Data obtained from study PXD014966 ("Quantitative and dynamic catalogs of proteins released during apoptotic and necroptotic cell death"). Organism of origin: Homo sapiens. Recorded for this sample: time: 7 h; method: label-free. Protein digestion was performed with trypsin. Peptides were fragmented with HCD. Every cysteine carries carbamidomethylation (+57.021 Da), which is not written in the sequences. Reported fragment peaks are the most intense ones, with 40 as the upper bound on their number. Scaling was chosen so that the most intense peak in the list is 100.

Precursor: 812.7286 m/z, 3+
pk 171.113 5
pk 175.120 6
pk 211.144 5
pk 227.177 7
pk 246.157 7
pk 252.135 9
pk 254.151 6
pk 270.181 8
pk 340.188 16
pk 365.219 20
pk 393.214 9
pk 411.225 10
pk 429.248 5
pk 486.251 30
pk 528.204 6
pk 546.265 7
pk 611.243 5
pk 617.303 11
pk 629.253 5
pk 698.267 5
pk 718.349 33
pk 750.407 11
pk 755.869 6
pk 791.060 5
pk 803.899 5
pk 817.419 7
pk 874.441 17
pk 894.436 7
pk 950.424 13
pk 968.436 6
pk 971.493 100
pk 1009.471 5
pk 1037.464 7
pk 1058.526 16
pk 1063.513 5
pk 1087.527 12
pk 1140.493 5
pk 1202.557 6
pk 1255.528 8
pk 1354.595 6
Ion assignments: 175.120 y1 | 211.144 int(LP) | 246.157 y2 | 254.151 int(PGV) | 340.188 int(PLE) | 393.214 b4-H2O | 411.225 b4 | 486.251 y10 2+ | 528.204 int(PDSGGN) | 546.265 y5 | 617.303 y6 | 718.349 y7 | 750.407 b7 | 817.419 y8 | 874.441 y9 | 971.493 y10 | 1058.526 y11
Likeliest peptide: EPALPLEPDSGGNTSPGVTANGEAR
Chance of being right: 90%
Close rivals: -
Modifications: none
Formula: C101H162N30O40
Theoretical neutral mass: 2435.1565 Da
Matched intensity: 64%
Bonds covered: 11 of 24
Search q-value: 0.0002
Precursor neutral mass: 2435.164 Da
Residues whose order the peaks leave open: E1-L4, P5-E7, P8-T14, N21-E23